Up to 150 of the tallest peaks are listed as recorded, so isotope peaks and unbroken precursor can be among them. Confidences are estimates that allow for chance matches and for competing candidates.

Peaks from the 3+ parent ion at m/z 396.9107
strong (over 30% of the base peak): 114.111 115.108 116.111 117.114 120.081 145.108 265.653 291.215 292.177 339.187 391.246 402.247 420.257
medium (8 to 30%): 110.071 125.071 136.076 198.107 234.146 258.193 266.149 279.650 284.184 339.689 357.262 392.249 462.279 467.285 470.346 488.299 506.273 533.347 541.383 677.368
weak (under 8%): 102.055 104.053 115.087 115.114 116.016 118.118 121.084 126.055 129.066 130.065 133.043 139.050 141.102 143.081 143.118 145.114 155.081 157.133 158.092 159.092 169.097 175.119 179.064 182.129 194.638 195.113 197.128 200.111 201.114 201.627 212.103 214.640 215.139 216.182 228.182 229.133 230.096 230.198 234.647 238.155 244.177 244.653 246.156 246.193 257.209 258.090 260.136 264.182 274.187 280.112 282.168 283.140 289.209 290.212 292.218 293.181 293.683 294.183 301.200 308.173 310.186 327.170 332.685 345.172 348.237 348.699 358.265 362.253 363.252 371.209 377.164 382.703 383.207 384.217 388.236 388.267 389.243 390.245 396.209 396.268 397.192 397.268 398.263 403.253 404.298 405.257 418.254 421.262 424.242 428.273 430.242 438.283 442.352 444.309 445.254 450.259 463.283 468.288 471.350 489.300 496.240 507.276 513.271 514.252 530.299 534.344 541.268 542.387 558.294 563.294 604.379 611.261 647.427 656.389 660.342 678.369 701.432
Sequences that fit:
- [iTRAQ4plex]-FVPPALEK[iTRAQ4plex] (0.99)
Molecular formula: C52[13C]6H93N11[15N]2O13
Backbone bonds with an ion: 7 of 7
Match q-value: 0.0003
Measured neutral mass: 1187.710 Da
Fragment annotation:
- b2+, 391.246
- tag reporter, 116.111
- y1+, 291.215
- tag reporter, 117.114
- tag reporter, 115.108
- tag reporter, 114.111
- Imm-F, 120.081
- y2+, 420.257
- intact tag, 145.108
- y2-H2O+, 402.247
- b1+, 292.177
- y3+, 533.347
- int(PPA), 266.149
- b3+, 488.299
- b2+ isotope, 392.249
- y1+ isotope, 292.218
- y4+, 604.379
- int(PP), 195.113
- a2+, 363.252
- y2+ isotope, 421.262
- a1+, 264.182
- y2-H2O+ isotope, 403.253
- tag reporter, 115.114
- Imm-F isotope, 121.084
- Imm-E, 102.055
- b1+ isotope, 293.181
- b5+, 656.389
- y1-NH3+, 274.187
- int(VP), 197.128
- int(PA), 169.097
- y5+, 701.432
- int(PA-CO), 141.102
- tag reporter isotope, 118.118
- b3+ isotope, 489.300
- y2-H2O++, 201.627
- int(VPP), 294.183

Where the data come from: Organism: Mus musculus. Digested with trypsin. The instrument was Q Exactive.